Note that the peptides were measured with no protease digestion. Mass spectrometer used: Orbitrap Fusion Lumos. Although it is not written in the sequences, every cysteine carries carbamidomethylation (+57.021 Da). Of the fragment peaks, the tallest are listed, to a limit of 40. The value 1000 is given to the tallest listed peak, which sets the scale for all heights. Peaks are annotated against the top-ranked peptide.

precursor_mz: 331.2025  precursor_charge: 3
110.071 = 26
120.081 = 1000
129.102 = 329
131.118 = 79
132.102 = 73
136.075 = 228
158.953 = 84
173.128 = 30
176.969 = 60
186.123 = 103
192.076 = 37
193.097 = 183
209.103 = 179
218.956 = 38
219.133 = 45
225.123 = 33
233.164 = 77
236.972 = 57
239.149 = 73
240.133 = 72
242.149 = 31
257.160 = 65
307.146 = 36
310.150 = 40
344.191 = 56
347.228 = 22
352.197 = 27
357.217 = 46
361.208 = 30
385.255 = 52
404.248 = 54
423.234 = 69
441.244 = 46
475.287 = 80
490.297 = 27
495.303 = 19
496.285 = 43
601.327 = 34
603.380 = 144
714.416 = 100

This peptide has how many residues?
The peptide has 9 residues.

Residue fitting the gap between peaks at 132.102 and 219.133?
The residue matching the gap of 87.031 is serine (S), residue mass 87.032.

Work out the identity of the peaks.
132.102 y1 | 219.133 y2 | 347.228 y3 | 404.248 y4 | 475.287 y5 | 603.380 y6 | 714.416 y7-NH3 | 357.217 y7-H2O++ | 233.164 a2 | 186.123 internal GK | 242.149 internal LQ | 257.160 internal QK | 344.191 internal AGKS | 385.255 internal KAGK | 120.081 immonium F

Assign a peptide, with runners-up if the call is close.
FLQKAGKSL
Posterior probability: 99%

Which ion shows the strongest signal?
Assignment for m/z 120.081: immonium F, i.e. the immonium ion of phenylalanine.